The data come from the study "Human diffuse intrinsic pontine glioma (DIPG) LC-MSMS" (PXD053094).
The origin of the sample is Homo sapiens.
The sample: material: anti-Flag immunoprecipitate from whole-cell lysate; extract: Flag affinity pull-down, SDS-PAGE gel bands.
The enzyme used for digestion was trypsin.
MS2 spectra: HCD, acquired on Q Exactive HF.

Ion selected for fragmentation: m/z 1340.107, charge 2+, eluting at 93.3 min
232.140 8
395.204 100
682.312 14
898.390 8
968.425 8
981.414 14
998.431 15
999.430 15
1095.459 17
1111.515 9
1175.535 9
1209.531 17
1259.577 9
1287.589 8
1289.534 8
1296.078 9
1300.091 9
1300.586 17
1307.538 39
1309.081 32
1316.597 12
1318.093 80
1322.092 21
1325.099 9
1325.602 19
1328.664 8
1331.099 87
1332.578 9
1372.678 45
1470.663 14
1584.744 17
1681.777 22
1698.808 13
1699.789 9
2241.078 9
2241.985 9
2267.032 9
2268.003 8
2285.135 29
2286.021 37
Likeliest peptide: LSEEEILENPDLFLTSEATDYGR with a potassium ion in place of a proton (+37.956 Da) (unlocalised)
Estimated probability: 0.40
Lower-ranked matches: none in contention
Measured neutral mass: 2678.199 Da
Peak annotations: y2 232.140, y3 395.204, y6 682.312, y8 898.390, b8 981.414, y9 999.430, b9 1095.459, y20(2+) 1175.535, y11 1259.577, b11-H2O 1289.534, b11 1307.538, prec-H2O(2+) 1331.099, y12 1372.678, y13-NH3 1470.663, y14 1584.744, y15-NH3 1681.777, y15 1698.808, b20-H2O 2267.032, b20-NH3 2268.003